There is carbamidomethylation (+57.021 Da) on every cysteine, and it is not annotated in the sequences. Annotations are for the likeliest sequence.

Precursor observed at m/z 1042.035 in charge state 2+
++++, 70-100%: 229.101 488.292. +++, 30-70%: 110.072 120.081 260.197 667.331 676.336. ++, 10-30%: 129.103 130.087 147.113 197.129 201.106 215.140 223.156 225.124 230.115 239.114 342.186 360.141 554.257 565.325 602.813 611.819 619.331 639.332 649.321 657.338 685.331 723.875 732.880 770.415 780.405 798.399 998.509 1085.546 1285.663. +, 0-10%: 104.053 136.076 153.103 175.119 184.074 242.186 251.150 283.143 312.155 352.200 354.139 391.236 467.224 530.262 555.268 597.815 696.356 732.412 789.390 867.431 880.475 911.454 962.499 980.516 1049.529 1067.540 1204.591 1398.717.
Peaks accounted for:
147.113  y1
260.197  y2
391.236  y3
488.292  y4
619.331  y5
732.412  y6
998.509  y8
1285.663  y11
685.331  b6
798.399  b7
1085.546  b10
611.819  b11²⁺
676.336  b12²⁺
732.880  b13²⁺
129.103  y1-H2O
130.087  y1-NH3
242.186  y2-H2O
225.124  b2-H2O
530.262  b5-H2O
667.331  b6-H2O
780.405  b7-H2O
867.431  b8-H2O
980.516  b9-H2O
1067.540  b10-H2O
1204.591  b11-H2O
602.813  b11-H2O²⁺
723.875  b13-H2O²⁺
789.390  b14-H2O²⁺
215.140  a2
657.338  a6
770.415  a7
201.106  int. MP-CO
223.156  int. HI-CO
229.101  int. MP
239.114  int. TH
251.150  int. HI
342.186  int. LMP
352.200  int. THI
354.139  int. SHE
360.141  int. MPM
467.224  int. LSHE
104.053  M immonium
110.072  H immonium
120.081  F immonium
Hits: {"EIGFTHISLSHELMPMIK": "99%"}
Protein: 5-oxoprolinase (NCU04569, V5INS7)
Residues: 229-246
Order not shown by the fragments: E1-H6, S8-S10

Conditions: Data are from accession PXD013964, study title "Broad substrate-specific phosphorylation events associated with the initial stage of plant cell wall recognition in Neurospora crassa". Sampled organism(s): Neurospora crassa. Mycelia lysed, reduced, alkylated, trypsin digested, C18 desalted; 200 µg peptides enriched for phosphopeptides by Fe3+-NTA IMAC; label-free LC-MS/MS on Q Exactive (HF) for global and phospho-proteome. The sample: strain: FGSC 2489; genotype: wild type; medium: Vogel's salts, pre-grown on 2% sucrose; treatment: D-xylose; dose: 2 mM; time: 2 minute. enzyme=trypsin.